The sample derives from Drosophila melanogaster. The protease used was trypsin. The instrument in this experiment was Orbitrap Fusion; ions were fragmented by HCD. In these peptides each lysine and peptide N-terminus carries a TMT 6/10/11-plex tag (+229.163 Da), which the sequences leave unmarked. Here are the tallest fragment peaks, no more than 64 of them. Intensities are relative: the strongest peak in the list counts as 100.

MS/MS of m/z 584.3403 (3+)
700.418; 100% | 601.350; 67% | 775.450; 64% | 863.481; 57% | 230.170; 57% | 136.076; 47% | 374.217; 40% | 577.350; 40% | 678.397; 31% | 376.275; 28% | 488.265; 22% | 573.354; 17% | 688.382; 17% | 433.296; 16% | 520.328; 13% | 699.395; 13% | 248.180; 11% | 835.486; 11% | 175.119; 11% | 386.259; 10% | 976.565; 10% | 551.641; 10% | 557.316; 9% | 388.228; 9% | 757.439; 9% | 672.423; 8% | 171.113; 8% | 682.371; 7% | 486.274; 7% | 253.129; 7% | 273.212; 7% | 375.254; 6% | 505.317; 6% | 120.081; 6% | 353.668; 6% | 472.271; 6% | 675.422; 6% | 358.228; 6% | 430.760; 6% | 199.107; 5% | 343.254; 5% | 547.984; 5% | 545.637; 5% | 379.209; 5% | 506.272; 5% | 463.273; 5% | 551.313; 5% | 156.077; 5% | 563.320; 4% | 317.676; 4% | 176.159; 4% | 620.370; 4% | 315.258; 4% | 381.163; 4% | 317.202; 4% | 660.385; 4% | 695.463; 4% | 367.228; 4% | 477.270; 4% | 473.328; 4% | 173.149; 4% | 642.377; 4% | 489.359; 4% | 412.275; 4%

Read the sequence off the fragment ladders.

A precursor at m/z 584.3403 with charge 3+ means a neutral mass of 1749.999 Da.

y ladder as read from the C-terminus, with water plus a proton (19.018) as the base:
y1 376.275: +357.257 = K(+229.16)
y2 433.296: +57.021 = G
y3 520.328: +87.032 = S
y4 577.350: +57.022 = G
y5 678.397: +101.047 = T
y6 775.450: +97.053 = P
What is left from the last y ion to MH+: 975.56 = an unassigned stretch

For the b series, read from the N-terminus and start from a proton (1.007):
b1 317.202: +316.195 = S with the terminal +229.16
b3 488.265: +171.063 = a gap that could be G + N
b4 601.350: +113.085 = L/I
b5 700.418: +99.068 = V
b6 863.481: +163.063 = Y
b7 976.565: +113.084 = L/I

So far the sequence reads S[gap 171.063]LVYLPTGSGK, with masses in place of the unread parts. L stands for leucine or isoleucine, which have the same mass.

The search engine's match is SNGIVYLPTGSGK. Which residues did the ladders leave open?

- NG: calculated 171.064, observed 171.063
Calculated mass 1750.003 Da; observed 1749.999 Da.

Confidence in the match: very high
Peak assignments: imm. Y 136.076 | internal GI 171.113 | internal PT 199.107 | whole tag 230.170 | b1 317.202 | y1 376.275 | y6²⁺ 388.228 | y2 433.296 | b3 488.265 | y3 520.328 | a4 573.354 | y4 577.350 | b4 601.350 | y5-H2O 660.385 | a5 672.423 | y5 678.397 | b5 700.418 | y6-H2O 757.439 | y6 775.450 | a6 835.486 | b6 863.481 | b7 976.565